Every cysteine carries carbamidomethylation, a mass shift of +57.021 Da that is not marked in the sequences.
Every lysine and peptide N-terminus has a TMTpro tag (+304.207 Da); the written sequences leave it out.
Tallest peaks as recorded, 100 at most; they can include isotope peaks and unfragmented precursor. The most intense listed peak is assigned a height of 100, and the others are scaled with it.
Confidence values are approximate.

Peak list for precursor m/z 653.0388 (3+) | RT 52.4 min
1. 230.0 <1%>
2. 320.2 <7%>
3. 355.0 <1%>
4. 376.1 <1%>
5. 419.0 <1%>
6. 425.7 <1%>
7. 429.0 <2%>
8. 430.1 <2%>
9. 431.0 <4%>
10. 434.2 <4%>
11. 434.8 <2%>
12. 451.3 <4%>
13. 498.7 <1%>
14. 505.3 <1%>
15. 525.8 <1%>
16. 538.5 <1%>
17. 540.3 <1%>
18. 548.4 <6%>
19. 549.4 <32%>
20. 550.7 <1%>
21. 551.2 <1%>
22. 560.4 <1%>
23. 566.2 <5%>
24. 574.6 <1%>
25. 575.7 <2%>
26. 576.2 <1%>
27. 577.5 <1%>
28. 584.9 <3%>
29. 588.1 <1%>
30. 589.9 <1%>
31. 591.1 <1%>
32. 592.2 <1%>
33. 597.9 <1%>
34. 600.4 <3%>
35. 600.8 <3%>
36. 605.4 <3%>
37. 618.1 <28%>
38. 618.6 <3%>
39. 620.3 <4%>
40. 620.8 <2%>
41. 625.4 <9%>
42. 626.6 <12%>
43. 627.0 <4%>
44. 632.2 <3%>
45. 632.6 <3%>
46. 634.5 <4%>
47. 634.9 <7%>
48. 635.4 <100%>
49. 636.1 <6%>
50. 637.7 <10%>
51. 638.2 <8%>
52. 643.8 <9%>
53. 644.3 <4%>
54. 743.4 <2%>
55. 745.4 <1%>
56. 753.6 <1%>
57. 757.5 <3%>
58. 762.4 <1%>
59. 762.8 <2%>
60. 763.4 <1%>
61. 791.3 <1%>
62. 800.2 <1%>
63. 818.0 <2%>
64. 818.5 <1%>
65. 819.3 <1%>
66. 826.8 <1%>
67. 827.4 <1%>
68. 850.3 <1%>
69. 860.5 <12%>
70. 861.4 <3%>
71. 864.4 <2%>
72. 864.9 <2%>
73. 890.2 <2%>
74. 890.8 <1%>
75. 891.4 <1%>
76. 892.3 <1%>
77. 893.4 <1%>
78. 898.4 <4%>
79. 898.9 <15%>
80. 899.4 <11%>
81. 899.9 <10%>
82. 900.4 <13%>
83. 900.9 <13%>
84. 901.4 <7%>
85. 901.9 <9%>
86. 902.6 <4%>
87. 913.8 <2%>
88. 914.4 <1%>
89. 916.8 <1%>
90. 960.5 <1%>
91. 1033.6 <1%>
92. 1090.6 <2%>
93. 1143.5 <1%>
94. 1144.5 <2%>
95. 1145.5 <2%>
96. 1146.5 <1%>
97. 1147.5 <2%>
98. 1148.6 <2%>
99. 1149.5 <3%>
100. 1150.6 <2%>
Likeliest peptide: ANGVVDTEPYRK - 90%
PTMs: only the fixed ones
Calculated monoisotopic mass: 1956.0926 Da
Cleavages seen: 3 of 11
From protein: Phosphoserine aminotransferase (serC, A0A291QAX7)
Location: 328-339
Protein's organism: Streptomyces formicae
Annotated peaks:
451.3 y1+
549.4 y6++
860.5 b6+
861.4 b6+ 13C
1090.6 b8+

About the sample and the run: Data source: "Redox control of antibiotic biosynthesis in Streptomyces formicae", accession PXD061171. The biological source of the sample is Streptomyces formicae. Conditions of this sample: material: whole-cell biomass; medium: SFM agar; time: 5 days growth. The sample was digested using trypsin. The fragmentation method was CID, and the measurements were made on Orbitrap Eclipse. MS2 resolution: low (0.5 m/z tolerance).